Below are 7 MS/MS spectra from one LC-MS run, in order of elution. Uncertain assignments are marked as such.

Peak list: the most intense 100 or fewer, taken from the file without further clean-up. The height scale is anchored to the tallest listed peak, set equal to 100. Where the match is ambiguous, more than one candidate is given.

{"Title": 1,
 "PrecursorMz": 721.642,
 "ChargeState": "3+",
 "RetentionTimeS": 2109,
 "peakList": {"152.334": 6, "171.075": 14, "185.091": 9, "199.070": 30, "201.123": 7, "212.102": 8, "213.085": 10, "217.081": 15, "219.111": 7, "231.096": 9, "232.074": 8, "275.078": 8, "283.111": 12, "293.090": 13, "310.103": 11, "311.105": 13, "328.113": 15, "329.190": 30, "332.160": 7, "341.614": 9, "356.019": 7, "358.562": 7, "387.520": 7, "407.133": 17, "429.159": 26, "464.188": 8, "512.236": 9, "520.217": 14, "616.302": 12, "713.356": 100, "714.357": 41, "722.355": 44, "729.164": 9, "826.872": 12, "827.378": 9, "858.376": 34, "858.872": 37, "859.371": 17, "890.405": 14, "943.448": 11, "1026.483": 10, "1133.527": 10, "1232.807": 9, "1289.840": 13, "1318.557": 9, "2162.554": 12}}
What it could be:
1. ESETPNDHYM[+15.9949]TQPSAEGPR selected as M+1 (0.90)
Mods: oxidation on M10 | Calculated mass: 2160.9018 Da | Cleavages seen: 5 of 18
Explained peaks:
m/z 329.190: y3+ +GPR
m/z 616.302: y6+ +SAE
m/z 713.356: y7+ +P
m/z 858.376: y15++
m/z 217.081: b2+ +ES
m/z 512.236: y5-NH3+
m/z 199.070: b2-H2O+
m/z 328.113: b3-H2O+
m/z 429.159: b4-H2O+
m/z 185.091: internal PS
m/z 212.102: internal PN
m/z 213.085: internal ET-H2O
m/z 231.096: internal ET
m/z 283.111: internal YM[+15.9949]-CO
m/z 311.105: internal YM[+15.9949]
m/z 464.188: internal PNDH
m/z 714.357: y7+ 13C
m/z 858.872: y15++ 13C
m/z 859.371: y15++ 13C2

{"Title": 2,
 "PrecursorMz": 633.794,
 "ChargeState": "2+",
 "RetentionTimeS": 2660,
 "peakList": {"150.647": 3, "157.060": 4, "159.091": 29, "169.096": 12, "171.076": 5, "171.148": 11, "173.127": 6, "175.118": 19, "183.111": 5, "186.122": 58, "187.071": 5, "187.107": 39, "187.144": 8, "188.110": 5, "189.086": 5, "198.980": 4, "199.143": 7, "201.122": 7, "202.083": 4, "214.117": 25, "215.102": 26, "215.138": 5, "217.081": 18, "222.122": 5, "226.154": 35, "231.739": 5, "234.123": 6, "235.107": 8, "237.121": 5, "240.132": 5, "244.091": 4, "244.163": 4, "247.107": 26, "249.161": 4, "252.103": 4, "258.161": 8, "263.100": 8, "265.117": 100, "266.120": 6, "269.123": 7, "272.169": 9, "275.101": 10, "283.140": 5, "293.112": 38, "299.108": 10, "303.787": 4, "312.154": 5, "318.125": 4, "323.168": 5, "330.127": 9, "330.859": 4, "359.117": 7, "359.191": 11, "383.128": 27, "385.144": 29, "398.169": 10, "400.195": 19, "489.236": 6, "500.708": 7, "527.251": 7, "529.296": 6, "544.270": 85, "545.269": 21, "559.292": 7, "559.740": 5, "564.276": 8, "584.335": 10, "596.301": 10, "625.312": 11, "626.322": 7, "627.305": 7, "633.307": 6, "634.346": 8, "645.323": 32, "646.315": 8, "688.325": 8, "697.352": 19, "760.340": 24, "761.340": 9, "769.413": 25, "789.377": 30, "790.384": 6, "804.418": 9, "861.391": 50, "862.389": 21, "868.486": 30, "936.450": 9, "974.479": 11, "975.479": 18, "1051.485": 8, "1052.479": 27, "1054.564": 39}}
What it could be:
1. DVDFTEQQQR selected as M+1 (0.80)
2. none of these (0.20)
Explained peaks:
m/z 175.118: y1+ +R
m/z 559.292: y4+ +QQQ
m/z 688.325: y5+ +E
m/z 789.377: y6+ +T
m/z 936.450: y7+ +F
m/z 1051.485: y8+ +D
m/z 215.102: b2+ +DV
m/z 330.127: b3+ +D
m/z 187.107: a2+
m/z 188.110: a2+ 13C
m/z 790.384: y6+ 13C
m/z 1052.479: y8+ 13C

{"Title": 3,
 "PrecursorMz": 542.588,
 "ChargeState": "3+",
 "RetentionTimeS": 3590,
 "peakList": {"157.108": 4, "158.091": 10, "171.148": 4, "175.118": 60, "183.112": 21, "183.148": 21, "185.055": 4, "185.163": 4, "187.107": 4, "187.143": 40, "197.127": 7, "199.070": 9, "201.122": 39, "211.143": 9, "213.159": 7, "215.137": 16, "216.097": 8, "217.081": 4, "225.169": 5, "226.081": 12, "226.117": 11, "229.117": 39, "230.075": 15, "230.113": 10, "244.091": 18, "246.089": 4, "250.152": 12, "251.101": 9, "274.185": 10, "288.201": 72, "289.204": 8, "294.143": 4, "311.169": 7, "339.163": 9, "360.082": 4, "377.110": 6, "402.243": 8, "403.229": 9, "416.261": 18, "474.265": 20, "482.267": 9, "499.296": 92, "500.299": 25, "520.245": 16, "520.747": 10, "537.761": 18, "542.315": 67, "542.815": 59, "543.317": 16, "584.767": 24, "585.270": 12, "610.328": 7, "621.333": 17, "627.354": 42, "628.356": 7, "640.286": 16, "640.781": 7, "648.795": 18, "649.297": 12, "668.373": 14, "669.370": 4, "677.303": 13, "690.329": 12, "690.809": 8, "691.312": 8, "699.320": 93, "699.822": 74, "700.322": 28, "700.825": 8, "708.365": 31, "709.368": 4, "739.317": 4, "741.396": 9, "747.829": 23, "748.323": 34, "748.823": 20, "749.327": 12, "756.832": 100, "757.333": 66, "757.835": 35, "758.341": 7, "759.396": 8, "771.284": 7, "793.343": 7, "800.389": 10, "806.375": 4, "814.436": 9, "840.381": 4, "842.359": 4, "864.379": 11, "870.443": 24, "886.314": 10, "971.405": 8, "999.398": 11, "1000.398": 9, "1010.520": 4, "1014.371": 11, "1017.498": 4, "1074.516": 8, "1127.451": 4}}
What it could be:
1. IDTQEGGFEQPQVR, carrying a sodium ion in place of a proton (+21.982 Da) at an undetermined site (0.90)
Explained peaks:
m/z 175.118: y1+ +R
m/z 274.185: y2+ +V
m/z 402.243: y3+ +Q
m/z 499.296: y4+ +P
m/z 250.152: y4++
m/z 627.354: y5+ +Q
m/z 520.245: y9++
m/z 584.767: y10++ +E
m/z 648.795: y11++ +Q
m/z 699.320: y12++ +T
m/z 756.832: y13++ +D
m/z 229.117: b2+ +ID
m/z 999.398: b9+
m/z 1127.451: b10+ +Q
m/z 157.108: y1-H2O+
m/z 158.091: y1-NH3+
m/z 482.267: y4-NH3+
m/z 610.328: y5-NH3+
m/z 640.286: y11-NH3++
m/z 690.809: y12-NH3++
m/z 747.829: y13-H2O++
m/z 748.323: y13-NH3++
m/z 201.122: a2+
m/z 971.405: a9+
m/z 199.070: internal DT-H2O
m/z 217.081: internal DT
m/z 226.081: internal EGG-H2O
m/z 226.117: internal QP
m/z 230.113: internal TQ
m/z 244.091: internal EGG
m/z 500.299: y4+ 13C
m/z 520.747: y9++ 13C
m/z 585.270: y10++ 13C
m/z 628.356: y5+ 13C
m/z 649.297: y11++ 13C
m/z 691.312: y12-NH3++ 13C
m/z 699.822: y12++ 13C
m/z 700.322: y12++ 13C2
m/z 700.825: y12++ 13C3
m/z 748.823: y13-NH3++ 13C
m/z 749.327: y13-NH3++ 13C2
m/z 757.333: y13++ 13C
m/z 757.835: y13++ 13C2
m/z 758.341: y13++ 13C3
m/z 1000.398: b9+ 13C

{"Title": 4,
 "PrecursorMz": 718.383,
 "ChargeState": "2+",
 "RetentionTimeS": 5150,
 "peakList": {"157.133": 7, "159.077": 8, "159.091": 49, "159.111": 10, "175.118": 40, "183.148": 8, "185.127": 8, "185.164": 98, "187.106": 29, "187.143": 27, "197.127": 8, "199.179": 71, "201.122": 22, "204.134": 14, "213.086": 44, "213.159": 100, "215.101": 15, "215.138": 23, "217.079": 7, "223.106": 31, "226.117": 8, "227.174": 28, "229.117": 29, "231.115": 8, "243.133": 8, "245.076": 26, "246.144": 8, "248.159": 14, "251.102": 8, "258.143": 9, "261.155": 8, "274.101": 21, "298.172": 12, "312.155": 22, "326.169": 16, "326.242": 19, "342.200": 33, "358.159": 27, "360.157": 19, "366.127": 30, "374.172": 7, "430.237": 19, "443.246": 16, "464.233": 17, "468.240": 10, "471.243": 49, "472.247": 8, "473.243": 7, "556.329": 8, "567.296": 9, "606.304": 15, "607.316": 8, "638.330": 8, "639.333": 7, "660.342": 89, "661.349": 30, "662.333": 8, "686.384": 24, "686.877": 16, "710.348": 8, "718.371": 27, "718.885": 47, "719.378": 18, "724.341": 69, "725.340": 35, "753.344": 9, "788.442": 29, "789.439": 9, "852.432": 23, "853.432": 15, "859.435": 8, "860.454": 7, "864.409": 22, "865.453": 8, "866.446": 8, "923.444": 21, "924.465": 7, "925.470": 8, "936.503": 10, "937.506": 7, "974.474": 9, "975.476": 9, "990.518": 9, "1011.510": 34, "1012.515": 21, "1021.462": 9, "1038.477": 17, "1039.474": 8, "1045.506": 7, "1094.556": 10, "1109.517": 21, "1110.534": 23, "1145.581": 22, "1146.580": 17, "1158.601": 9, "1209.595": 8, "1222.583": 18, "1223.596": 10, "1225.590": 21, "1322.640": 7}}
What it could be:
1. LVLADGLM[+15.9949]AASETK selected as M+1 (0.99)
Mods: oxidation on M8 | Calculated mass: 1433.7436 Da | Cleavages seen: 8 of 13
Explained peaks:
m/z 248.159: y2+ +TK
m/z 464.233: y4+ +SE
m/z 606.304: y6+ +AA
m/z 753.344: y7+ +M[+15.9949]
m/z 923.444: y9+ +GL
m/z 1038.477: y10+ +D
m/z 1109.517: y11+ +A
m/z 1222.583: y12+ +L
m/z 213.159: b2+ +LV
m/z 326.242: b3+ +L
m/z 974.474: y10-CH4SO+
m/z 1021.462: y10-NH3+
m/z 1045.506: y11-CH4SO+
m/z 1158.601: y12-CH4SO+
m/z 185.164: a2+
m/z 975.476: y10-CH4SO+ 13C
m/z 1039.474: y10+ 13C
m/z 1223.596: y12+ 13C

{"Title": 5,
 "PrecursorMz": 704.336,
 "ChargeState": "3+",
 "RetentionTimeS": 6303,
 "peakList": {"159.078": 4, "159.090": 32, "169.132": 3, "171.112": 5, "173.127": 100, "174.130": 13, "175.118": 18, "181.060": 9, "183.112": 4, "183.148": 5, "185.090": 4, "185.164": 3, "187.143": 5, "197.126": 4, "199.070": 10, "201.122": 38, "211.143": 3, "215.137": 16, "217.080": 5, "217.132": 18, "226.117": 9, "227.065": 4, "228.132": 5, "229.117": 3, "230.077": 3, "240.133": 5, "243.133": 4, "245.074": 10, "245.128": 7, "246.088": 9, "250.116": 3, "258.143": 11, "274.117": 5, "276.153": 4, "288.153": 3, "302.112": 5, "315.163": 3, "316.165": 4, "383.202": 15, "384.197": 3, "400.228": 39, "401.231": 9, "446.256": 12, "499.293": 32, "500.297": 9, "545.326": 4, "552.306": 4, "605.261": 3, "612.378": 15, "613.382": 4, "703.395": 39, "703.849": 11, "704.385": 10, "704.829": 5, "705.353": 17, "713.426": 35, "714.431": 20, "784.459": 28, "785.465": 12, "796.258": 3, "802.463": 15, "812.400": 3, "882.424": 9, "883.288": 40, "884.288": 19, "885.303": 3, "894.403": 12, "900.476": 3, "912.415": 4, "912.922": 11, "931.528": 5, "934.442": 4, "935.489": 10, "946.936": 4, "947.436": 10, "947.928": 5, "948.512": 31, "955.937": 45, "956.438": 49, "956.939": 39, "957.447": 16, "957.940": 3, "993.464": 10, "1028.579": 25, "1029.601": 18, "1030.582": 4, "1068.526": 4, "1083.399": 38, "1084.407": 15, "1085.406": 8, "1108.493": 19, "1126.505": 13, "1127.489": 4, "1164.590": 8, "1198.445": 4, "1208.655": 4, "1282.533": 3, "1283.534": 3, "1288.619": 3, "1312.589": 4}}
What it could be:
1. TVSGGNVC[+57.0215]NGDPFATIVPGAR plus a sodium ion in place of a proton (+21.982 Da), site not determined (0.90)
Explained peaks:
m/z 175.118: y1+ +R
m/z 400.228: y4+ +PGA
m/z 499.293: y5+ +V
m/z 612.378: y6+ +I
m/z 713.426: y7+ +T
m/z 784.459: y8+ +A
m/z 931.528: y9+ +F
m/z 1028.579: y10+ +P
m/z 912.415: y18++
m/z 955.937: y19++ +S
m/z 201.122: b2+ +TV
m/z 288.153: b3+ +S
m/z 1083.399: b11+
m/z 383.202: y4-NH3+
m/z 946.936: y19-H2O++
m/z 183.112: b2-H2O+
m/z 173.127: a2+
m/z 169.132: internal VP-CO
m/z 187.143: internal TI-CO
m/z 197.126: internal VP
m/z 215.137: internal TI
m/z 217.132: internal PF-CO
m/z 226.117: internal PGA
m/z 245.128: internal PF
m/z 316.165: internal PFA
m/z 174.130: a2+ 13C
m/z 401.231: y4+ 13C
m/z 500.297: y5+ 13C
m/z 613.382: y6+ 13C
m/z 714.431: y7+ 13C
m/z 785.465: y8+ 13C
m/z 956.438: y19++ 13C
m/z 956.939: y19++ 13C2
m/z 957.447: y19++ 13C3
m/z 1084.407: b11+ 13C
m/z 1085.406: b11+ 13C2

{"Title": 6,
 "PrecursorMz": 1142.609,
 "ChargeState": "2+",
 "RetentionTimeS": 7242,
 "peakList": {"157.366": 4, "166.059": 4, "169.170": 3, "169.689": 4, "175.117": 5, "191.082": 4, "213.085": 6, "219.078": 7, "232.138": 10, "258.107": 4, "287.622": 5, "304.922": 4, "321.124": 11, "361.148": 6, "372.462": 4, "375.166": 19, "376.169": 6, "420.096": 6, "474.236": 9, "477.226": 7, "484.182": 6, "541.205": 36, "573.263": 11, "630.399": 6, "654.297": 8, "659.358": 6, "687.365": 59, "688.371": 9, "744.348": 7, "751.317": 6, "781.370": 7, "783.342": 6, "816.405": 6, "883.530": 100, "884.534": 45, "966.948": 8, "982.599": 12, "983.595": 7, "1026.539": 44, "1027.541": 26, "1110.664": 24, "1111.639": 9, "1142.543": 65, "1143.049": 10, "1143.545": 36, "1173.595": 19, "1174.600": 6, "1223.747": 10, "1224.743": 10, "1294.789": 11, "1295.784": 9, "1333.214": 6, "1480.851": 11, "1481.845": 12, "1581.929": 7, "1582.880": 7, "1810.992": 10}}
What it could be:
1. NLM[+15.9949]VNNTGEAIQVPVGLATLGR selected as M+1 (0.80)
2. NLM[+15.9949]VNN[+0.9840]TGEAIQVPVGLATLGR (0.10)
3. NLM[+15.9949]VN[+0.9840]NTGEAIQVPVGLATLGR (0.10)
The extra dalton could be deamidation or an isotope peak.
Explained peaks for the leading candidate:
m/z 175.117: y1+ +R
m/z 232.138: y2+ +G
m/z 630.399: y6+
m/z 883.530: y9+ +PVG
m/z 982.599: y10+ +V
m/z 1110.664: y11+ +Q
m/z 1223.747: y12+ +I
m/z 1294.789: y13+ +A
m/z 1480.851: y15+ +GE
m/z 375.166: b3+ +NLM[+15.9949]
m/z 474.236: b4+ +V
m/z 258.107: internal GEA
m/z 376.169: b3+ 13C
m/z 884.534: y9+ 13C
m/z 983.595: y10+ 13C
m/z 1224.743: y12+ 13C
m/z 1295.784: y13+ 13C
m/z 1481.845: y15+ 13C

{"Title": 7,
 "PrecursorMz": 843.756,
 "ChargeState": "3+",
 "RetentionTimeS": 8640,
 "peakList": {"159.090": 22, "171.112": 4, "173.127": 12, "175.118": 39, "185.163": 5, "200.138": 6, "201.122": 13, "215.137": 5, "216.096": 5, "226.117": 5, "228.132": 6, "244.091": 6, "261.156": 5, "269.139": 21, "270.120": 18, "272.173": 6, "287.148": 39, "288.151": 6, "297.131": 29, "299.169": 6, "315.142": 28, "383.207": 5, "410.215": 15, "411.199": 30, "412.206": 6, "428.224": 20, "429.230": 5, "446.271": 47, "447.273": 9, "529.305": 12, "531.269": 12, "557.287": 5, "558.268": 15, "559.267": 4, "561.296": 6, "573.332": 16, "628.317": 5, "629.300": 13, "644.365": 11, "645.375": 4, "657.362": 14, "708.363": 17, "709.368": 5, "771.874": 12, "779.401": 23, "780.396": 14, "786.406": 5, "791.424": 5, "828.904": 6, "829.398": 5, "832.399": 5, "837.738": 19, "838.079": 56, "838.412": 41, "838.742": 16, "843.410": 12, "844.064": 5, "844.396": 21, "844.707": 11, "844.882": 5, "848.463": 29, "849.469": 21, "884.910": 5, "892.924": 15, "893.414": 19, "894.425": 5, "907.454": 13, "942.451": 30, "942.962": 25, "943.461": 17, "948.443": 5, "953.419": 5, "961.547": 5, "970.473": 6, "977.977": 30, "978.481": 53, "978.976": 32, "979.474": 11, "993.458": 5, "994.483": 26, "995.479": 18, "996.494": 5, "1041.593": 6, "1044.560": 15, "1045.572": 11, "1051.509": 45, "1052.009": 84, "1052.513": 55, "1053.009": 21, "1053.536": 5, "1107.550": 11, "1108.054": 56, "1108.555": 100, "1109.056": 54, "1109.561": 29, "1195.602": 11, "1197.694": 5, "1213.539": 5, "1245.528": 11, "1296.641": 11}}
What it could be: no peptide assigned

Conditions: Enzyme used for proteolysis: trypsin. Instrument and fragmentation method: Q Exactive, HCD.